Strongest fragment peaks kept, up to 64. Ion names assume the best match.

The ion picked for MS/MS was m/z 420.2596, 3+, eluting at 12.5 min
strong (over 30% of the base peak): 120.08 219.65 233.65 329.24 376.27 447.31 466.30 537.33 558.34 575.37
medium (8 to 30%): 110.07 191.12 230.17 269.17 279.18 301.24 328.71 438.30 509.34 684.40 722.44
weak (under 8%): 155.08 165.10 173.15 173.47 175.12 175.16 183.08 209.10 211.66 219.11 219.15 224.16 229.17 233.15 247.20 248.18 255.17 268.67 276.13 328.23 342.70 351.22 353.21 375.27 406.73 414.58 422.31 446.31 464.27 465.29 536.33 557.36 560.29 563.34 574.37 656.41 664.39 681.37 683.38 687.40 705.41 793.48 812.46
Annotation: 376.27 (y1 +K[TMT6plex]), 447.31 (y2 +A), 224.16 (y2²⁺), 575.37 (y3 +Q), 722.44 (y4 +F), 793.48 (y5 +A), 329.24 (b1 +[TMT6plex]-V), 466.30 (b2 +H), 233.65 (b2²⁺), 537.33 (b3 +A), 269.17 (b3²⁺), 684.40 (b4 +F), 342.70 (b4²⁺), 812.46 (b5 +Q), 406.73 (b5²⁺), 557.36 (y3-H2O), 558.34 (y3-NH3), 705.41 (y4-NH3), 353.21 (y4-NH3²⁺), 301.24 (a1), 438.30 (a2), 509.34 (a3), 656.41 (a4), 414.58 (precursor-NH3³⁺), 191.12 (int(AF-CO)), 209.10 (int(HA)), 219.11 (int(AF)), 276.13 (int(FQ)), 110.07 (Imm-H), 120.08 (Imm-F), 230.17 (whole tag)
Ranking:
1. [TMT6plex]-VHAFQAK[TMT6plex] (0.99)
Modified residues: a TMT 6/10/11-plex tag on the N-terminus and a TMT 6/10/11-plex tag on K7
Calculated mass: 1257.7599 Da
Share of listed intensity explained: 84%
Backbone bonds with an ion: 6 of 6
From protein: Uncharacterized protein (CTHT_0030600, G0S440)
Organism: Chaetomium thermophilum
Measured neutral mass: 1257.757 Da
Order not fixed by the main ion series: none

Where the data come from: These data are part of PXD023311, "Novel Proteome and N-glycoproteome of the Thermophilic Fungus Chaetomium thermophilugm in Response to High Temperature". Derived from Thermochaetoides thermophila. Sample conditions: strain: CGMCC 3.17990; material: mycelium; medium: CCM medium; time: 3 days growth; temperature: 30, 50 and 55 °C mixed in one TMT set; fraction: 5. enzyme=trypsin. Note that the data were acquired on Q Exactive Plus with HCD fragmentation.